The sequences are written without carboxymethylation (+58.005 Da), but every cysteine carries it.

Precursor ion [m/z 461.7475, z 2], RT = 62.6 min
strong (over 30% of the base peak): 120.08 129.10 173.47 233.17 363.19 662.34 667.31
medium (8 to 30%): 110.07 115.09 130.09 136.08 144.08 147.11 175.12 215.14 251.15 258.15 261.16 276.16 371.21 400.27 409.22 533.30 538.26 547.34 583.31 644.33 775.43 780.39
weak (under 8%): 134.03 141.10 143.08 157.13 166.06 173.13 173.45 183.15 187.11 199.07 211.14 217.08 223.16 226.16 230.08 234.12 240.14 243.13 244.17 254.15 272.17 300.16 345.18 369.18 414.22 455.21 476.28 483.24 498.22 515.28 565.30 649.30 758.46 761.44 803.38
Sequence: FIEGISEK, probability 99%
PTMs: none
Monoisotopic mass: 921.4807 Da
Intensity explained: 55%
Bond coverage: 7 of 7
Order taken from the database: none
Fragment annotation:
- y(1)+, 147.11
- y(2)+, 276.16
- y(3)+, 363.19
- y(4)+, 476.28
- y(5)+, 533.30
- y(6)+, 662.34
- y(7)+, 775.43
- b(2)+, 261.16
- y(1)-H2O+, 129.10
- y(1)-NH3+, 130.09
- y(2)-H2O+, 258.15
- y(3)-H2O+, 345.18
- y(5)-H2O+, 515.28
- y(6)-H2O+, 644.33
- a(2)+, 233.17
- internal SE-H2O, 199.07
- internal IE-CO, 215.14
- internal SE, 217.08
- internal IE, 243.13
- internal IEG, 300.16
- immonium F, 120.08

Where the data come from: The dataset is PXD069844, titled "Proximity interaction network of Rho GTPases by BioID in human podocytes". The sample comes from Homo sapiens. Sample conditions: material: immortalized podocytes, streptavidin pulldown; treatment: BioID bait Cdc42; genotype: wild type. Protease: trypsin. What were the spectra measured on? Orbitrap Fusion.